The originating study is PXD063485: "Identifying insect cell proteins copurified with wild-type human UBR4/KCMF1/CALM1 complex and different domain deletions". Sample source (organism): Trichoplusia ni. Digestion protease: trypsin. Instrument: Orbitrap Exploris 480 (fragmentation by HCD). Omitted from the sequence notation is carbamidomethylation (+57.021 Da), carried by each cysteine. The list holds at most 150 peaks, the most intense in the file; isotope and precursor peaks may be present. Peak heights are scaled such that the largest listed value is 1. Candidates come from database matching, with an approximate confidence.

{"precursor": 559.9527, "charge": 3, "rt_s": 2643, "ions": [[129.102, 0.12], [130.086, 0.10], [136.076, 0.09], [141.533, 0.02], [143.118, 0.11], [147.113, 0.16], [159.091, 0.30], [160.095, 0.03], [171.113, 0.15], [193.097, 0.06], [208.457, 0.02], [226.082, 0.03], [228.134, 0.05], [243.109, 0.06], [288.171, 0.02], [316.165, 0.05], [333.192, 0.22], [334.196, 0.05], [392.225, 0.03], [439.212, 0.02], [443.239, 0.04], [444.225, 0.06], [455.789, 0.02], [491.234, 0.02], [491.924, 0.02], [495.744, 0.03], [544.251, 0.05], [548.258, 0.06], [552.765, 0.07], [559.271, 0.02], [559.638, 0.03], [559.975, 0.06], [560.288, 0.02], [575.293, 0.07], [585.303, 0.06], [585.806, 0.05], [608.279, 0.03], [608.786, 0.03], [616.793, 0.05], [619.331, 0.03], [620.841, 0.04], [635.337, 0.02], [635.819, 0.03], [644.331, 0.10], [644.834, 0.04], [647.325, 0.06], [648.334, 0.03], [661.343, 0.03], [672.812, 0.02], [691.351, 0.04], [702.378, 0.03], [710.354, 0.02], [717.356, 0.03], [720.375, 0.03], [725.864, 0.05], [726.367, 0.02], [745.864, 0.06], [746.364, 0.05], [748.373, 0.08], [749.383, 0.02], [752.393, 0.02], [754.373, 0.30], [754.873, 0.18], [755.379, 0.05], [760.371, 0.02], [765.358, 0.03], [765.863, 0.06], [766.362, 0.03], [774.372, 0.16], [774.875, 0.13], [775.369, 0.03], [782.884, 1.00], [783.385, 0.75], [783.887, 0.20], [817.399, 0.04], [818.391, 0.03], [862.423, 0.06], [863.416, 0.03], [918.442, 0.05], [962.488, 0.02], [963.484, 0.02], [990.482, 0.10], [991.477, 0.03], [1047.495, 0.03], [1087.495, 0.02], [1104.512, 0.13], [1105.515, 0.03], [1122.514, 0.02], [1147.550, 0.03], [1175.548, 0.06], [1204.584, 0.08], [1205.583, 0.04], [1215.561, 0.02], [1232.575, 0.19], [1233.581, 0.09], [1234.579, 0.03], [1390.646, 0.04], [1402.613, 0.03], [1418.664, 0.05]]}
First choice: LGGYNRVTNQNQWK (confidence 99%)
Modifications: none
Calculated mass: 1676.8383 Da
Matched intensity: 66%
Bond coverage: 10 of 13
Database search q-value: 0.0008
Taxon: Trichoplusia ni
Precursor neutral mass: 1676.836 Da
Ion assignments: {"782.884": "y13^2+", "783.385": "y13^2+ isotope", "754.373": "y12^2+", "159.091": "immonium W", "333.192": "y2", "783.887": "y13^2+ 2nd isotope", "754.873": "y12^2+ isotope", "774.372": "y13-NH3^2+", "147.113": "y1", "171.113": "b2", "774.875": "y13-NH3^2+ isotope", "129.102": "y1-H2O", "143.118": "a2", "644.331": "y10^2+", "130.086": "y1-NH3", "136.076": "immonium Y", "575.293": "y4", "444.225": "y3-NH3", "745.864": "y12-NH3^2+", "243.109": "NQ internal", "918.442": "y7", "746.364": "y12-NH3^2+ isotope", "316.165": "y2-NH3", "334.196": "y2 isotope", "228.134": "b3", "725.864": "y11^2+", "755.379": "y12^2+ 2nd isotope", "644.834": "y10^2+ isotope", "817.399": "y6", "443.239": "y3-H2O", "717.356": "y11-NH3^2+", "635.819": "y10-NH3^2+", "661.343": "b6", "160.095": "immonium W isotope", "726.367": "y11^2+ isotope", "491.234": "GYNR internal"}